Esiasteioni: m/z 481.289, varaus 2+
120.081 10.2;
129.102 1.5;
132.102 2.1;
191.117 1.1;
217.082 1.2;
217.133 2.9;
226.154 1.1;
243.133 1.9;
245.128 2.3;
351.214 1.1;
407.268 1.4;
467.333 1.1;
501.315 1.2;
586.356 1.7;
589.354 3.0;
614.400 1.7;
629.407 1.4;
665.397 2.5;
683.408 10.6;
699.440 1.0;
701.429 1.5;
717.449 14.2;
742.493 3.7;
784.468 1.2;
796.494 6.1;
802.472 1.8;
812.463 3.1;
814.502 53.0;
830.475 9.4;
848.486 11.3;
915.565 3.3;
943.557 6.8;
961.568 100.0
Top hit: FPKKISEL (confidence 99%)
Molecular formula: C46H76N10O12 | Theoretical neutral mass: 960.5644 Da | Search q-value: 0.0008 | Protein: Proteasome activator complex subunit 1 (PSME1, Q06323) | Location: 33-40 | Organism: Homo sapiens
Peak assignments: 961.568: prec, 814.502: y_7, 717.449: y_6, 683.408: internal-PKKISE, 120.081: Imm-F, 830.475: b_7, 796.494: y_7-H2O, 812.463: b_7-H2O, 589.354: y_5, 217.133: a_2, 245.128: b_2, 132.102: y_1, 243.133: y_2-H2O, 614.400: b_5, 701.429: b_6, 217.082: internal-SE, 501.315: b_4, 467.333: internal-PKKI, 226.154: internal-PK, 699.440: y_6-H2O

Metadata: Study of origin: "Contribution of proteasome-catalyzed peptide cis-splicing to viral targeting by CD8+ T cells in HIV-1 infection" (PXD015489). Sample from Homo sapiens. Sample details: strain: C8166; material: T cell line cells; treatment: HIV-1 IIIB infection; extract: HLA class I-bound peptides (W6/32 immunoprecipitation). Proteolytic digestion was not part of the sample preparation. Measurements were performed with Orbitrap Fusion Lumos as the instrument.